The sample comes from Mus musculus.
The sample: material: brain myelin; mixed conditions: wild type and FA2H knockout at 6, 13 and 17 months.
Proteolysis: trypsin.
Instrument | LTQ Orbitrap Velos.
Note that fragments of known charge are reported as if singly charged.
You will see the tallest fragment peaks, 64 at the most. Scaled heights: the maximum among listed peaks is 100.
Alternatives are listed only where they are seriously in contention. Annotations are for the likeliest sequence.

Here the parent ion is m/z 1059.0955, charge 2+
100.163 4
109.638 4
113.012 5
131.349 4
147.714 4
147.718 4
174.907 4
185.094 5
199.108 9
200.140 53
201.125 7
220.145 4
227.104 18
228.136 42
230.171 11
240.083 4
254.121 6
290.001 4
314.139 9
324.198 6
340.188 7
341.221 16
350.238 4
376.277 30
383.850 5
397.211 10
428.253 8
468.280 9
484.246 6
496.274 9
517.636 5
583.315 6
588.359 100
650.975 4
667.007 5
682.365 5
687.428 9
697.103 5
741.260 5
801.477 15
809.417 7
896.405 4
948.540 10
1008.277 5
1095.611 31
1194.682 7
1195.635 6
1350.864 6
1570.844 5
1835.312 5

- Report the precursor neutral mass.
  It is 2116.176 Da, since (m/z − 1.00728) × 2 gives that value.

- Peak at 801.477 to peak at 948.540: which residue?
  Measured gap 147.063 versus residue mass 147.068: a match to phenylalanine (F).

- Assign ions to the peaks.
  internal SP = 185.094, internal PE-CO = 199.108, a2 = 200.140, internal IS = 201.125, internal PE = 227.104, b2 = 228.136, cleaved tag = 230.171, internal SPE = 314.139, b3-NH3 = 324.198, internal PEL = 340.188, b3 = 341.221, y1 = 376.277, internal PELG = 397.211, b4 = 428.253, y3 = 588.359, y4 = 687.428, y5 = 801.477, y6 = 948.540, y7 = 1095.611, y8 = 1194.682

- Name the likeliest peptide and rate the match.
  {"NLISPELGVVFFNVPDK[+229.1629]": 0.99}